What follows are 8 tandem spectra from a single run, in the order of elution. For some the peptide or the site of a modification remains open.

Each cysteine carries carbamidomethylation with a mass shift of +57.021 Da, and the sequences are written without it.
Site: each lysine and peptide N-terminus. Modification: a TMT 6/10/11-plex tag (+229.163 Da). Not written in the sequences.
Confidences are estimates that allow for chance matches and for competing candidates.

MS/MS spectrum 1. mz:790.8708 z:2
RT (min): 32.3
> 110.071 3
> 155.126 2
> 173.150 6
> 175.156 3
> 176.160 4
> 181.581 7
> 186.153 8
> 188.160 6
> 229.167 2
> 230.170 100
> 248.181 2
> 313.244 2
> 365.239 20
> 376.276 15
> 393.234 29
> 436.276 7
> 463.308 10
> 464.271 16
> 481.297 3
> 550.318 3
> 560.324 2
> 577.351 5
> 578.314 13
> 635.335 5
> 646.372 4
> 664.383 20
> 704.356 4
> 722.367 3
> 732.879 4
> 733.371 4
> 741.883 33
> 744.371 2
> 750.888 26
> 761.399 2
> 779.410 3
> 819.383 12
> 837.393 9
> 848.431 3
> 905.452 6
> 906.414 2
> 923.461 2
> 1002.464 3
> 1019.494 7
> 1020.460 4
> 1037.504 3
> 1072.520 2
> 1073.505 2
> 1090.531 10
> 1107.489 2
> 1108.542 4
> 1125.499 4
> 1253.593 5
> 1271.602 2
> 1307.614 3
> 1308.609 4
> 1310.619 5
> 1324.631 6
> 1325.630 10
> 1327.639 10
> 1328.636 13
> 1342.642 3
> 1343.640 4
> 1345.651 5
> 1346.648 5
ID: YANGS(ph)DSNSK, 70% or YANGSDS(ph)NSK, 25%
Same sequence; the site is what is uncertain.
Marked peaks for the first candidate: cleaved tag 230.170, precursor-H3PO4 2+ 741.883, b1 393.234, y4 664.383, a1 365.239, b2 464.271, y1 376.276, b3 578.314, b6-H3PO4 819.383, y2 463.308, y9-H3PO4 1090.531, a2 436.276, y8-H3PO4 1019.494, y7-H3PO4 905.452, y3 577.351, b4 635.335, b8-H3PO4 1020.460, y4-H2O 646.372, b5-H3PO4 704.356, y5 779.410, y6-H3PO4 848.431, a3 550.318, b9-H3PO4 1107.489, y5-H2O 761.399, b7-H3PO4 906.414, y3-NH3 560.324

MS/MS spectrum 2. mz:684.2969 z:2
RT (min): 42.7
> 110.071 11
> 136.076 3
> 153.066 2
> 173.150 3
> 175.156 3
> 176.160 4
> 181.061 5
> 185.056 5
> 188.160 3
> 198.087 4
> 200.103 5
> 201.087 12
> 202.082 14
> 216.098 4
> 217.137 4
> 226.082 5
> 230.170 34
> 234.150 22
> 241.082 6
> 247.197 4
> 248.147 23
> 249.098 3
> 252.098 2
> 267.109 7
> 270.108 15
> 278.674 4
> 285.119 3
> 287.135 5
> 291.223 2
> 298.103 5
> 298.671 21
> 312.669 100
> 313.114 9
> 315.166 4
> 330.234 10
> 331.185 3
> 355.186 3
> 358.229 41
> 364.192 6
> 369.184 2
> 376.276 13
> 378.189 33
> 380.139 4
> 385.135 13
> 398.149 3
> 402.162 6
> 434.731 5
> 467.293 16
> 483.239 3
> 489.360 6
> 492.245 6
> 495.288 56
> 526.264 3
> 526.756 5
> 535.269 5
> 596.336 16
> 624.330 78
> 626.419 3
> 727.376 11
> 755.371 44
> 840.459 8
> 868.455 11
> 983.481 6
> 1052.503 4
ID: QHEMLDS(ph)QA, 99%
Marked peaks: b3 624.330, b2 495.288, b4 755.371, b1 358.229, cleaved tag 230.170, b4 2+ 378.189, a3 596.336, a2 467.293, y2-NH3 201.087, imm. H 110.071, a4 727.376, b5 868.455, a1 330.234, a5 840.459, int HE 267.109, b6 983.481, b6 2+ 492.245, y4-H3PO4 402.162, y2-H2O 200.103, b7-H3PO4 2+ 526.756, b5 2+ 434.731, y3-H3PO4 287.135, int HEM-H2O 380.139, b7-H3PO4 1052.503, b6-H2O 2+ 483.239, int HE-H2O 249.098, int HEM 398.149, b4-H2O 2+ 369.184

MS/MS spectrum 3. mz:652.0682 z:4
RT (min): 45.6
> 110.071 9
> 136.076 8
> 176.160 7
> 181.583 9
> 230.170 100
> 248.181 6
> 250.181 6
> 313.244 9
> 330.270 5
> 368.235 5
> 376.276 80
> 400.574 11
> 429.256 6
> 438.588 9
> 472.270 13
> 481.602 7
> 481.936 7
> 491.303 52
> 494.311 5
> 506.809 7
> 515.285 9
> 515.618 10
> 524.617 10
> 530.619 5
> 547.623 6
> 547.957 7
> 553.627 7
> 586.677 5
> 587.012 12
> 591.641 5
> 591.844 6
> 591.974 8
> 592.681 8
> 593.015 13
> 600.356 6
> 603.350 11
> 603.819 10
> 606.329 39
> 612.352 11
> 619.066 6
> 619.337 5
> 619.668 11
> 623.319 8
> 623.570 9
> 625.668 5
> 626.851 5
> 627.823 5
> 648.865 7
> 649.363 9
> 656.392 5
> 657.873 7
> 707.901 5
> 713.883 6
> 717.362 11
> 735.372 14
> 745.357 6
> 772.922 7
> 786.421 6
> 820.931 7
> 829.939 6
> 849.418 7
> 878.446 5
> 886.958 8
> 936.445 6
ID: LRSSVTRTS(ph)NEESNEDDK, 35% or LRSSVT(ph)RTSNEESNEDDK, 20% or LRSSVTRT(ph)SNEESNEDDK, 15% or LRS(ph)SVTRTSNEESNEDDK, 10%
Same sequence; the site is what is uncertain.
Marked peaks for the first candidate: cleaved tag 230.170, y1 376.276, y2 491.303, y3 606.329, y4 735.372, y4-H2O 717.362, b14-H3PO4 2+ 886.958, y5 849.418, b7-NH3 2+ 506.809, y6 936.445, b12-H3PO4 2+ 786.421, b2 2+ 250.181, b9-H3PO4 2+ 600.356, b13-H3PO4 2+ 829.939, b4-NH3 656.392

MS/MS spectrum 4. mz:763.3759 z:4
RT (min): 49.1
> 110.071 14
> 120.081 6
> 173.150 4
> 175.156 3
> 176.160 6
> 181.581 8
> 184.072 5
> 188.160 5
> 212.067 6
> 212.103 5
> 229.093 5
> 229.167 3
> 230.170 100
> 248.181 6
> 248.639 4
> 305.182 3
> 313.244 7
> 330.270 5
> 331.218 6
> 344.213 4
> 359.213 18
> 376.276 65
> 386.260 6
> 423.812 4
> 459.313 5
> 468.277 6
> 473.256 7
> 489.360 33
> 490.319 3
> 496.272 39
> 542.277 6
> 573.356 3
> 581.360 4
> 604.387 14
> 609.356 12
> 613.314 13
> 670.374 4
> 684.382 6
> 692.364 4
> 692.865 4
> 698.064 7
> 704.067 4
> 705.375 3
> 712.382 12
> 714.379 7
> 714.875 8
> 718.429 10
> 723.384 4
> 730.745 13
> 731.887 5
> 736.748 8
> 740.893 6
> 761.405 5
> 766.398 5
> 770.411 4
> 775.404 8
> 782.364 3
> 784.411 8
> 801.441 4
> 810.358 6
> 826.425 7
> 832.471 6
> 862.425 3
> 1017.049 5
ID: EHISS(ph)DKENSPNNNNNNDLK, 35% or EHIS(ph)SDKENSPNNNNNNDLK, 35% or EHISSDKENS(ph)PNNNNNNDLK, 30%
Same sequence; the site is what is uncertain.
Marked peaks for the first candidate: cleaved tag 230.170, y1 376.276, b2 496.272, y2 489.360, b1 359.213, imm. H 110.071, y3 604.387, b3 609.356, y4 718.429, b10-H3PO4 2+ 784.411, a2 468.277, a1 331.218, b9-H3PO4 2+ 740.893, y5 832.471, int NN 229.093, int PN 212.103, a3 581.360, b2 2+ 248.639, b3 2+ 305.182

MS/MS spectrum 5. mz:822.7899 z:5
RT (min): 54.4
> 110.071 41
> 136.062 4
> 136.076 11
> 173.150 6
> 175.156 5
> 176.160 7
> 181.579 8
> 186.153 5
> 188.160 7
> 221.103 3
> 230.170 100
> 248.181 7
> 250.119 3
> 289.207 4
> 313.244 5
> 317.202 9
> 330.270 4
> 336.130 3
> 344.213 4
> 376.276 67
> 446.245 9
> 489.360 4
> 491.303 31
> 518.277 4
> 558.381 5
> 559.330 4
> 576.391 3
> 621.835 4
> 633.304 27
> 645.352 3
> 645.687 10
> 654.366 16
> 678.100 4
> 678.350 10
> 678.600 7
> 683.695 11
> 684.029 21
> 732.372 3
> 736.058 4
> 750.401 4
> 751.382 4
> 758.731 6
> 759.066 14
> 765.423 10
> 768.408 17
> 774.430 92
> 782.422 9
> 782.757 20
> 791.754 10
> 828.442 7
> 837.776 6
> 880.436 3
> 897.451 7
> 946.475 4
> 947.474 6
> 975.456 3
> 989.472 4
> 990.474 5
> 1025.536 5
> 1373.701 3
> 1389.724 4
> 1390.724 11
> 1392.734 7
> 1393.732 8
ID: SSNDVNEEKKNDVGS(ph)VHM(ox)DENTENYDK, 60% or SSNDVNEEKKNDVGSVHM(ox)DENT(ph)ENYDK, 30%
Same sequence; the site is what is uncertain.
Marked peaks for the first candidate: cleaved tag 230.170, y1 376.276, imm. H 110.071, y2 491.303, b4 633.304, y4 768.408, y3 654.366, imm. Y 136.076, b1 317.202, y5 897.451, a1 289.207, b3 518.277, y4-H2O 750.401, y4-NH3 751.382, b7 975.456, b5 732.372

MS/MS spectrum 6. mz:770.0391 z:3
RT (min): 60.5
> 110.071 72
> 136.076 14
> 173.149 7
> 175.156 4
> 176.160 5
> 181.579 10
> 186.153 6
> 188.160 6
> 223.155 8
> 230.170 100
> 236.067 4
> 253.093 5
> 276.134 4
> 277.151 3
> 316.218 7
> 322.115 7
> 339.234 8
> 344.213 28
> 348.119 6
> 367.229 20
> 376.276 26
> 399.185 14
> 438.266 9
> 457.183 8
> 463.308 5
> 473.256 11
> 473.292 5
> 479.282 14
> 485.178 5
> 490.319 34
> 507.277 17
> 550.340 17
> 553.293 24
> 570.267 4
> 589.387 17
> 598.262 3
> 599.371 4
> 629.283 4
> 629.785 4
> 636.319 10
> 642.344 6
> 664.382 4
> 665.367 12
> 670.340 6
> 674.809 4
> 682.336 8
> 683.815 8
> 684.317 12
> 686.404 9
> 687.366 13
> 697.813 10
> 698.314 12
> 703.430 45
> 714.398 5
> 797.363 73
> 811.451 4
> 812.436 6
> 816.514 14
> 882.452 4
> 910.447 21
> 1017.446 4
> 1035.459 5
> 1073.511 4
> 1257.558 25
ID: HADEDIYS(ph)DHINVNK, 99%
Marked peaks: cleaved tag 230.170, b5 797.363, imm. H 110.071, y4 703.430, y2 490.319, y1 376.276, b9-H3PO4 1257.558, b3 553.293, b6 910.447, b1 367.229, y3 589.387, y5 816.514, b5 2+ 399.185, imm. Y 136.076, b10-H3PO4 2+ M+1 698.314, b10-H3PO4 2+ 697.813, b2 438.266, y4-NH3 686.404, a1 339.234, b4 682.336, int DH 253.093, y2-NH3 473.292, a6 882.452, b9-H3PO4 2+ M+1 629.785, b9-H3PO4 2+ 629.283, b7 1073.511, b3 2+ 277.151

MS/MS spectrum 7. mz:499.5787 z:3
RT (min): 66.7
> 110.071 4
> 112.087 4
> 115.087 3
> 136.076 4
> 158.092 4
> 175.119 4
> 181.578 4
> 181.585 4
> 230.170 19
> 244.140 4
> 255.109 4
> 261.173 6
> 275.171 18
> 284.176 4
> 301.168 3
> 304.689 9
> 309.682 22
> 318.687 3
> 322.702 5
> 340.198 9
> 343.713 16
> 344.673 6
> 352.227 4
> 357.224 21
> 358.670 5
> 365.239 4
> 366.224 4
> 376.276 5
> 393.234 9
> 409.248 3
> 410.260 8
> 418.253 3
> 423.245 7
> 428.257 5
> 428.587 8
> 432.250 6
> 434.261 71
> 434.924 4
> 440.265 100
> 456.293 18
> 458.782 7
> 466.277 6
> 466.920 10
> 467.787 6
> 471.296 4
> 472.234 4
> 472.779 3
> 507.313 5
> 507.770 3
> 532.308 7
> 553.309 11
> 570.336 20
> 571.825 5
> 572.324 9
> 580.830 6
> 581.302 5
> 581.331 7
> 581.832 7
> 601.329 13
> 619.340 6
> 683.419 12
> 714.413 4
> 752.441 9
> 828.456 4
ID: YRS(ph)LNVIS(ph)R, 50% or YRS(ph)LNVLS(ph)R, 50%
The sequence fits with Ile and with Leu.
Marked peaks for the first candidate: b3-H3PO4 2+ 309.682, y3-H3PO4 357.224, y5-H3PO4 570.336, cleaved tag 230.170, y4-H3PO4 456.293, b2 2+ 275.171, y6-H3PO4 683.419, precursor-H3PO4 3+ 466.920, b1 393.234, b2-NH3 532.308, b5-H3PO4 2+ 423.245, b3 2+ 358.670, imm. R-NH3 112.087, y2-H3PO4 244.140, b4-H3PO4 2+ 366.224, imm. Y 136.076, a1 365.239, y1 175.119, b5 2+ 472.234, y1-NH3 158.092, b6-H3PO4 2+ 472.779

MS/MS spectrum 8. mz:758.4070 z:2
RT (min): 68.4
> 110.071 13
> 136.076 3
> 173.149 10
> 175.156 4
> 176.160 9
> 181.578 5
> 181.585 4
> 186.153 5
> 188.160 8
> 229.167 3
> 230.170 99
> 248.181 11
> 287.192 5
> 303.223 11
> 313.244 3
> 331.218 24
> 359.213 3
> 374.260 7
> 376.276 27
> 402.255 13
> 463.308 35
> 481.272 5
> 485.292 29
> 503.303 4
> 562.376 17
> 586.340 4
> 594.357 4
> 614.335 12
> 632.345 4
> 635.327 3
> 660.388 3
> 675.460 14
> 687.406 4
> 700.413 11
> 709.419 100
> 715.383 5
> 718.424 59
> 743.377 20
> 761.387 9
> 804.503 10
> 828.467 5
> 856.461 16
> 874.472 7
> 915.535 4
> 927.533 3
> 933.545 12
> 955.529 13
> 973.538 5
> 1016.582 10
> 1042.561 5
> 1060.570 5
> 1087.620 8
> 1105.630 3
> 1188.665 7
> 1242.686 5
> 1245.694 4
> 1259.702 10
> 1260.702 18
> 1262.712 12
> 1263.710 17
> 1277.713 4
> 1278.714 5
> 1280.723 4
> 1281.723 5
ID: TAT(ph)EELVSK, 99%
Marked peaks: precursor-H3PO4 2+ 709.419, cleaved tag 230.170, y2 463.308, b3-H3PO4 485.292, y1 376.276, b1 331.218, b5-H3PO4 743.377, y3 562.376, b6-H3PO4 856.461, y4 675.460, b2 402.255, b7-H3PO4 955.529, y6 933.545, b4-H3PO4 614.335, a1 303.223, y5 804.503, y7-H3PO4 1016.582, y8-H3PO4 1087.620, a2 374.260, b8-H3PO4 1042.561, y6-H2O 915.535

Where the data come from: The sample material stems from Plasmodium falciparum 3D7. Sample conditions: strain: 3D7 DiCre PP7-HA:loxP; material: schizonts (saponin-lysed parasite pellet); medium: RPMI 1640 with Albumax II in human erythrocytes; extract: SMOAC phosphopeptide enrichment, basic reversed-phase fractionation; tmt channels: vehicle (DMSO) vs rapamycin-induced PP7 disruption, 5 each; fraction: fraction 4. The peptides result from digestion with trypsin. Instrument = Orbitrap Eclipse; fragmentation = HCD.